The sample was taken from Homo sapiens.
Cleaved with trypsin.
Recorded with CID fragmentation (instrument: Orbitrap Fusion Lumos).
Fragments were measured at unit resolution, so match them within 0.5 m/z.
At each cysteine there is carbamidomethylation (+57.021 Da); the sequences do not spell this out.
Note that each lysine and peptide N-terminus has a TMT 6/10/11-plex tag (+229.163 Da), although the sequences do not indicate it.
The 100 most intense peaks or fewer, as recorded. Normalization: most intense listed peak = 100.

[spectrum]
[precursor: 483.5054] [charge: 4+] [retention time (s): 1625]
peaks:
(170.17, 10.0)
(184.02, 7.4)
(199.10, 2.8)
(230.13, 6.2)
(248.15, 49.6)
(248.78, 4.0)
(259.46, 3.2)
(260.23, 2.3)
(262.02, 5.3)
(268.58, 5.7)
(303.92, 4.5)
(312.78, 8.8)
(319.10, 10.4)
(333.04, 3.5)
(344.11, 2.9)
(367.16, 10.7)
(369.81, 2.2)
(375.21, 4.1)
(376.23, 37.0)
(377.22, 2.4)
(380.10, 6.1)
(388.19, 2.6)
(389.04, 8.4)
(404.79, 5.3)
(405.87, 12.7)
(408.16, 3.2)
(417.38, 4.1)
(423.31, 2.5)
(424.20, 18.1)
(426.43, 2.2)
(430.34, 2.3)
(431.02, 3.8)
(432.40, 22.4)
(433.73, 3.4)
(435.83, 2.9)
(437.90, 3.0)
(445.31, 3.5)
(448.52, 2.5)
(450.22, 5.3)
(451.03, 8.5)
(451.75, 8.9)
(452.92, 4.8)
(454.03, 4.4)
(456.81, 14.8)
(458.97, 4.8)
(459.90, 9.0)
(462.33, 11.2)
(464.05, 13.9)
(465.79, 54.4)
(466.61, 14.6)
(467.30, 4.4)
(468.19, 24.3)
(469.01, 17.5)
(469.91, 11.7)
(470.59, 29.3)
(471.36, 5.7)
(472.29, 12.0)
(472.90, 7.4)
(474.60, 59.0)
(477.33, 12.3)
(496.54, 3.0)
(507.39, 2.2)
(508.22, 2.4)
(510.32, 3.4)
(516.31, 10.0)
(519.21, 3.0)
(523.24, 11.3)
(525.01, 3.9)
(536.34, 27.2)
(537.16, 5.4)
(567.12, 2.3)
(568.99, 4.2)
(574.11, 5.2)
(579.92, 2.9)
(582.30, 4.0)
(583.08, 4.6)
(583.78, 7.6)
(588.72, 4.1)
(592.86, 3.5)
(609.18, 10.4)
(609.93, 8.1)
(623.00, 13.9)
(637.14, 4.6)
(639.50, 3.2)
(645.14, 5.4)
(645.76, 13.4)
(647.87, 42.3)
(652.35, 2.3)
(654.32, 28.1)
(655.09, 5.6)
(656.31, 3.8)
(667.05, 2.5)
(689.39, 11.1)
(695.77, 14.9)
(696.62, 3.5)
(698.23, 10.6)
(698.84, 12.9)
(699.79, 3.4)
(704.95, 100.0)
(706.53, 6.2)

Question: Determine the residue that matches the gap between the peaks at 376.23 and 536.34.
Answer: The gap equals 160.11 and corresponds to cysteine (C) with carbamidomethylation, which has a residue mass of 160.03.

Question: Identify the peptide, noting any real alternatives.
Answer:
- HGVTCRPQETCK (prob. 99%)

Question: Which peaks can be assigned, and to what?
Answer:
* 376.23 = y1
* 536.34 = y2
* 654.32 = y8++
* 704.95 = y9++
* 367.16 = b1
* 424.20 = b2
* 523.24 = b3
* 312.78 = b4++
* 647.87 = b9++
* 698.23 = b10++
* 470.59 = b6++ or y9+++
* 377.22 = y1 isotope
* 537.16 = y2 isotope

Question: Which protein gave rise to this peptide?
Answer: IgGFc-binding protein (FCGBP, Q9Y6R7), residues 1646 to 1657.